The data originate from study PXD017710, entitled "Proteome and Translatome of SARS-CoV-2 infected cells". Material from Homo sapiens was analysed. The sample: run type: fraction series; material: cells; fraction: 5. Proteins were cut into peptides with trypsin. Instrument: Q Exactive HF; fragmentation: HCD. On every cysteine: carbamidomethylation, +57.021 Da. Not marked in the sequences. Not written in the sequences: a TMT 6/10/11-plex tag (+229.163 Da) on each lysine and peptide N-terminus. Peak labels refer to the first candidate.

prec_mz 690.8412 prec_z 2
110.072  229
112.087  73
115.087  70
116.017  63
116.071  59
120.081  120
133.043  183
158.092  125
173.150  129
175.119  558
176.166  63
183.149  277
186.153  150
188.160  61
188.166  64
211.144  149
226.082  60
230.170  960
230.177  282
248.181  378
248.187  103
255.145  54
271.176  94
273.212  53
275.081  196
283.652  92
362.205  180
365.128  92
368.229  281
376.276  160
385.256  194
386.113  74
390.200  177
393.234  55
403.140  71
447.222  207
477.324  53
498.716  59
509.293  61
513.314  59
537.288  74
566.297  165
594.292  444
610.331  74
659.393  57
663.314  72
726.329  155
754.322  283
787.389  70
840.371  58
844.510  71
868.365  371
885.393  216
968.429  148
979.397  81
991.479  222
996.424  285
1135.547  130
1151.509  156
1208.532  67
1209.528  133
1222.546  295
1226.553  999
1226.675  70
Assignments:
Imm-R-NH3: 112.09
Imm-F: 120.08
Imm-C(cam): 133.04
y1-NH3: 158.09
y1: 175.12
tag ion: 230.17
y2-NH3: 271.18
a1: 362.21
internal GFC: 365.13
y3-NH3: 368.23
y3: 385.26
b1: 390.20
internal CNQ: 403.14
b2: 447.22
y4: 513.31
a3: 566.30
b3: 594.29
y5-NH3: 610.33
a4: 726.33
b4: 754.32
y6: 787.39
a5: 840.37
b5: 868.37
a6: 968.43
b6-NH3: 979.40
y8: 991.48
b6: 996.42
Proposed peptide: CGFCNQPIR
Confidence: 99%
Chemical formula: C55[13C]4H94N17[15N]O16S2 | Calculated mass: 1379.6641 Da | Backbone bonds with an ion: 7 of 8 | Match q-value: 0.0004 | From protein: Transforming growth factor beta-1-induced transcript 1 protein (TGFB1I1, O43294) | Observed mass: 1379.668 Da | Order not shown by the fragments: P7-I8